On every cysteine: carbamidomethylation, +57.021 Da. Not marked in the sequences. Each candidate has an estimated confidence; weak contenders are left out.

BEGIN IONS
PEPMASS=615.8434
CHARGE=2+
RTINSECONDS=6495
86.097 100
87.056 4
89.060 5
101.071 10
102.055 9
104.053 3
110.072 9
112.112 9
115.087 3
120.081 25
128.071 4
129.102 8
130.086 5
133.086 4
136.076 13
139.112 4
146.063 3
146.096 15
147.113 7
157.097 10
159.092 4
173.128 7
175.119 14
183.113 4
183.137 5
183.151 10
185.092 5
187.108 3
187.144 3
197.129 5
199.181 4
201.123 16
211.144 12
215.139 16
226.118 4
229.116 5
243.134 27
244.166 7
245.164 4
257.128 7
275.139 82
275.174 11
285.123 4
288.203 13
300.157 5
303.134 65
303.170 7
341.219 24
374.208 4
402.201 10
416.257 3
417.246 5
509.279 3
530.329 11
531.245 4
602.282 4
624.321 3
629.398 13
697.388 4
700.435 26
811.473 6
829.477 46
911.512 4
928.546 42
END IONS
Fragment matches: 86.097 L/I immonium, 102.055 E immonium, 120.081 F immonium, 128.071 a1+, 175.119 y1+, 201.123 internal VE-CO, 215.139 internal LE-CO, 229.116 internal VE, 243.134 internal LE, 275.139 a2+, 285.123 b2-H2O+, 288.203 y2+, 300.157 internal VEA, 303.134 b2+, 374.208 a3+, 402.201 b3+, 417.246 y3+, 530.329 y4+, 531.245 b4+, 602.282 b5+, 629.398 y5+, 700.435 y6+, 811.473 y7-H2O+, 829.477 y7+, 911.512 y8-NH3+, 928.546 y8+
ID: [Delta:H(2)C(2)]-EFVEAVLELR (prob. 90%)
Modified residues: an acetaldehyde adduct on the N-terminus
Theoretical neutral mass: 1229.6656 Da
Intensity explained: 69%
Taxon: Homo sapiens
Observed mass: 1229.672 Da
Order not fixed by the main ion series: E1-F2

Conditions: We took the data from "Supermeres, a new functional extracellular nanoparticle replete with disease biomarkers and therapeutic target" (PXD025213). The sample material stems from Homo sapiens. The digestion used trypsin. Run on Q Exactive Plus, fragmented with HCD.